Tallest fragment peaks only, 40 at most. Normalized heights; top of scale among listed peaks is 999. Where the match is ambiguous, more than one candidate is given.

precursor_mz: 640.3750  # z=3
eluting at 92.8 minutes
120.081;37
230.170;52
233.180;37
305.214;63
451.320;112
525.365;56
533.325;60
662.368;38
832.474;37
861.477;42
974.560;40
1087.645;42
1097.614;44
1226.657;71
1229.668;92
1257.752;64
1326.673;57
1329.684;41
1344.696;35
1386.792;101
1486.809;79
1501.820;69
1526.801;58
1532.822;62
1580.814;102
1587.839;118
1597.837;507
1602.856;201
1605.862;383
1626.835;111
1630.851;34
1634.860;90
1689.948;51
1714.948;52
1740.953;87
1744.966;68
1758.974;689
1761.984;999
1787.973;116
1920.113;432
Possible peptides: no confident match
Precursor neutral mass: 1918.103 Da

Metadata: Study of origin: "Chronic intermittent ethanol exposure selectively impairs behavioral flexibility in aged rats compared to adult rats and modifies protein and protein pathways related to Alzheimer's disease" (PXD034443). Species sampled: Rattus norvegicus. Recorded for this sample: material: hippocampus; time: aged (70 weeks old at start); tmt mix: ethanol gavage and water gavage rats; fraction: 10. The proteins were cleaved with trypsin. Run on Q Exactive HF.